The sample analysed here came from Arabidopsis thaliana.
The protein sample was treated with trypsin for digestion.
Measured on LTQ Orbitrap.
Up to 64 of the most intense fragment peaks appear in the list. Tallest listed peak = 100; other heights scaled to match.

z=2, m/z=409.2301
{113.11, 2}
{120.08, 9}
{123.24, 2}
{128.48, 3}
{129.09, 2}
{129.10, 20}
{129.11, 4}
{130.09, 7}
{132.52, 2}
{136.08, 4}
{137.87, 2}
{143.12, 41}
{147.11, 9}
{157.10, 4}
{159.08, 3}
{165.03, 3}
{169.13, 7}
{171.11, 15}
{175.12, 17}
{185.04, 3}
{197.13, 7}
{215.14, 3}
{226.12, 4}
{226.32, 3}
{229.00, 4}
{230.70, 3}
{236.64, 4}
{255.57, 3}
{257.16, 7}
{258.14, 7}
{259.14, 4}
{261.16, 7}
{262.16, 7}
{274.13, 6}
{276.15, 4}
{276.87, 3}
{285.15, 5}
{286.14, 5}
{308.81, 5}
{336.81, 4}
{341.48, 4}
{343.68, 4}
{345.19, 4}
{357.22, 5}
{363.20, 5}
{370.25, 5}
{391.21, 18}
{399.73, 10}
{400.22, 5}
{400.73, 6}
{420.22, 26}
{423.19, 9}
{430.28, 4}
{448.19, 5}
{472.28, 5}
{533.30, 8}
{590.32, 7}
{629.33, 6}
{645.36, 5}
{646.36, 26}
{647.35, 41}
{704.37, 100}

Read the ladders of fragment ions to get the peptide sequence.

The precursor ion (m/z 409.2301, charge 2+) has a neutral mass of 816.446 Da.

y ladder, starting at 19.018 for water plus a proton, read from the C-terminus:
y1 175.12: +156.10 = R
y3 363.20: +188.08 = a gap that may be G + M, or S + T (this step gives no order)
y4 420.22: +57.02 = G
y5 533.30: +113.08 = L/I
y6 590.32: +57.02 = G
y7 647.35: +57.03 = G
y8 704.37: +57.02 = G
What remains between the final y ion and the whole peptide (MH+)? 113.08 = L/I

The b-ion series, read from the N-terminus, with a start of 1.007 (one proton):
b2 171.11: +170.10 = a gap that may be A + V, or G + L/I (this step gives no order)
b(n) 285.15: +114.04 = perhaps N, or G + G

These steps get as far as LGGGLG[gap 188.08]R, leaving the gaps open. Any L could be I.

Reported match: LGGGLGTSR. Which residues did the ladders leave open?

188.08 Da is TS, whose residues add up to 188.080.
Its calculated mass is 816.445 Da, and the precursor gives 816.446.

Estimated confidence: confident
Peak labels:
143.12 a2
159.08 int(GT)
171.11 b2
175.12 y1
257.16 a4
285.15 b4
343.68 y8-H2O^2
345.19 y3-H2O
363.20 y3
400.22 precursor-H2O^2
420.22 y4
533.30 y5
590.32 y6
629.33 y7-H2O
647.35 y7
704.37 y8